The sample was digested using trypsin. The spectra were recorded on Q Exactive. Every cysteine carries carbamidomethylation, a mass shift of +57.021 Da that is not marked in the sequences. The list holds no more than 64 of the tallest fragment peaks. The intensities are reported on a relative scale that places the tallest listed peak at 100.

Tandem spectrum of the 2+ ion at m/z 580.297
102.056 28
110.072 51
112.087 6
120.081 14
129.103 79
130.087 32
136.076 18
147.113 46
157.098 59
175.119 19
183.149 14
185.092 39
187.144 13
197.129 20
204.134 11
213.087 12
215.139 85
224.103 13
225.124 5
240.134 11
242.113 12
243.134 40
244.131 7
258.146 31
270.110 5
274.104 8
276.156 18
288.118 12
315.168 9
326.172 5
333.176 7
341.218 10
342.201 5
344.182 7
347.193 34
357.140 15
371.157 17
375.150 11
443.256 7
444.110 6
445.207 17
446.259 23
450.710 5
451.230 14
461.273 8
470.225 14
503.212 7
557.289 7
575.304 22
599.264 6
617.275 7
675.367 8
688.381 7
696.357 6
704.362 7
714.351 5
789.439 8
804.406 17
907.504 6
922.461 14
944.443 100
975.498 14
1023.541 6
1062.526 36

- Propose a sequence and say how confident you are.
  PSGETIEVAEK - near certain, 99%

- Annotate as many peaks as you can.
  imm(E) 102.056
y1-H2O 129.103
y1-NH3 130.087
y1 147.113
a2 157.098
b2 185.092
b3-H2O 224.103
b3 242.113
y2-H2O 258.146
int GET-H2O 270.110
int SGE 274.104
y2 276.156
int GET 288.118
int ETI-H2O 326.172
int IEV 342.201
int ETI 344.182
y3 347.193
b4 371.157
int SGET 375.150
y4 446.259
y8-NH3++ 451.230
y5-H2O 557.289
y5 575.304
y6 688.381
y7 789.439
y9 975.498
y10 1062.526

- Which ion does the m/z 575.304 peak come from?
  The peak at m/z 575.304 belongs to y5, i.e. the last 5 residues (EVAEK), charge 1+.

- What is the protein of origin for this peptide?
  ArgE/DapE family peptidase (HMPREF9195_02074, A0AA87TE75, Treponema medium), residues 194 to 204.

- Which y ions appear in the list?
  y1, y2, y3, y4, y5, y6, y7, y9 and y10.